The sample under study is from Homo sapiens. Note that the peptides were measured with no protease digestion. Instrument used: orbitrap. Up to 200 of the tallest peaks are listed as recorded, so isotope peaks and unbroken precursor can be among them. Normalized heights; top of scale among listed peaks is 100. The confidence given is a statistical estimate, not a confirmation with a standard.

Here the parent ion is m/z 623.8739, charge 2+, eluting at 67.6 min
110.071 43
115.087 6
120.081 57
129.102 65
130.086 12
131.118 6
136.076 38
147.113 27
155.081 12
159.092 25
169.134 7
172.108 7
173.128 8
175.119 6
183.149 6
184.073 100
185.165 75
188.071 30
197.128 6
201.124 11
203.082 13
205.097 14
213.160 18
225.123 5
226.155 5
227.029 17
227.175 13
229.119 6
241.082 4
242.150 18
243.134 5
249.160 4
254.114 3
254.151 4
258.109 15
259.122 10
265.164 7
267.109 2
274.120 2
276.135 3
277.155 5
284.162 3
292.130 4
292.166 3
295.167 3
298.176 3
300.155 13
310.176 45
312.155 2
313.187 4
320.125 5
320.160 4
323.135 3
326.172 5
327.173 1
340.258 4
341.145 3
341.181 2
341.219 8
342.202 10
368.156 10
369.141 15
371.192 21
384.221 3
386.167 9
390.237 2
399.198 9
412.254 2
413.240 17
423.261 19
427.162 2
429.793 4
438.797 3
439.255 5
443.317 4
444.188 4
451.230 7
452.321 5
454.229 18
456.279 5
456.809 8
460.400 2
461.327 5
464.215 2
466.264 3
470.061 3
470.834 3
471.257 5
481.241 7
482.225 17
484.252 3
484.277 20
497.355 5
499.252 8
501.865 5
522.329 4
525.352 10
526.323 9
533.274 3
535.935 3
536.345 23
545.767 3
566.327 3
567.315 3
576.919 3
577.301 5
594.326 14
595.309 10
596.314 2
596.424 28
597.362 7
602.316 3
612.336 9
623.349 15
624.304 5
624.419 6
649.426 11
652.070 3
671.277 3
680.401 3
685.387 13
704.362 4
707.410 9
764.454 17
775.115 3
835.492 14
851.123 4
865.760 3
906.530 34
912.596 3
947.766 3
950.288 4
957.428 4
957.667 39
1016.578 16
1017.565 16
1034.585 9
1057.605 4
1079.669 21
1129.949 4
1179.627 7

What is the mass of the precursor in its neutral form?
Result 1245.733 Da; calc: (m/z − 1.00728) × 2.

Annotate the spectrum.
185.165: a(2), 129.102: y(1)-H2O, 310.176: y(2), 136.076: imm. Y, 906.530: y(8), 147.113: y(1), 536.345: y(4), 371.192: int(AADI), 423.261: y(3), 213.160: b(2), 764.454: y(6), 413.240: int(ADIL), 1016.578: y(9)-H2O, 1017.565: y(9)-NH3, 258.109: int(AAD), 835.492: y(7), 300.155: int(ADI), 130.086: y(1)-NH3, 649.426: y(5), 342.202: int(DIL), 386.167: int(QAAD), 1034.585: y(9), 341.219: b(3), 313.187: int(LQA), 340.258: int(ILL), 466.264: b(5)-NH3, 292.166: y(2)-H2O, 384.221: int(LQAA), 412.254: b(4), 390.237: int(LLY)

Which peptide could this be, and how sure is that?
  VLQAADILLYK (0.99)

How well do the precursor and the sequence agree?
The theoretical value, m/z 623.8739, yields a relative error of 0.0 ppm.